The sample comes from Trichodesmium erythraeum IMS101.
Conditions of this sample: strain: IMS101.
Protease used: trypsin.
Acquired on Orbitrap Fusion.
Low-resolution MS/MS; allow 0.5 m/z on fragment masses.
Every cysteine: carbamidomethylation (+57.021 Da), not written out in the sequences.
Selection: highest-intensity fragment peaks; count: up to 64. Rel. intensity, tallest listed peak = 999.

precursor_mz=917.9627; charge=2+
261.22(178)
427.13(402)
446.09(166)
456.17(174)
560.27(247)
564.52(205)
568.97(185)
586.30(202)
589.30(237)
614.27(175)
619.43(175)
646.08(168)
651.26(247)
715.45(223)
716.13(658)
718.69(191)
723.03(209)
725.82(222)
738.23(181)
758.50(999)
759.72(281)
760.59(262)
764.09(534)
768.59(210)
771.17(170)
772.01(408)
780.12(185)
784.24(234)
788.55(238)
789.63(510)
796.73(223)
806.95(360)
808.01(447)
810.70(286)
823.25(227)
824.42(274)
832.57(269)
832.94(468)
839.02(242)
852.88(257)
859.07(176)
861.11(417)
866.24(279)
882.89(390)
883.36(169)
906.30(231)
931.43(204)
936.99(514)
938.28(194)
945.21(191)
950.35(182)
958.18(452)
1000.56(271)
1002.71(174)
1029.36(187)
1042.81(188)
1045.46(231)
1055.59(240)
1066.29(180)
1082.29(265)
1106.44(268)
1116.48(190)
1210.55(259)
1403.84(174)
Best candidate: [Gln->pyro-Glu]-QAEIGHSDIEVINLDAK (confidence 90%)
Monoisotopic mass: 1833.9109 Da
Share of listed intensity explained: 5%
Organism: Trichodesmium erythraeum
Labelled peaks:
446.09,y4
560.27,y5
619.43,b6
1045.46,b10-H2O